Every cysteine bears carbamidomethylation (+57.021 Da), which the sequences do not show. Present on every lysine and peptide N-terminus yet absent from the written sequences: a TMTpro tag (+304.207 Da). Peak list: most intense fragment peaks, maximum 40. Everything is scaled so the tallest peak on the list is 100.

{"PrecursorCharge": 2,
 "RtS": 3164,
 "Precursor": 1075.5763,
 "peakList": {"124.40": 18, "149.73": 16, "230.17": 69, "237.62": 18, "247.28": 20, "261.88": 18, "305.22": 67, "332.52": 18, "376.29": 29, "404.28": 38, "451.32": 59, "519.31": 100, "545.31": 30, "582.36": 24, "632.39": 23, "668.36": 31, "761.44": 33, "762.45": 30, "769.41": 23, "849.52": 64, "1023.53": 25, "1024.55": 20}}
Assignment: VDIEFDYDGPLMK 0.99
Formula: C86[13C]14H154N16[15N]4O29S | Matched intensity: 60% | Precursor neutral mass: 2149.138 Da
Explained peaks: 305.22 [whole tag] | 376.29 [a1] | 404.28 [b1] | 451.32 [y1] | 519.31 [b2] | 582.36 [y2] | 632.39 [b3] | 761.44 [b4] | 849.52 [y5] | 1023.53 [b6]

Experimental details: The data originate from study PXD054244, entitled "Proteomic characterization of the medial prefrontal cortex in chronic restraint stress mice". Sample origin: Mus musculus. Sample details: material: medial prefrontal cortex. Protein cleavage by trypsin. What were the spectra measured on? Orbitrap Fusion Lumos.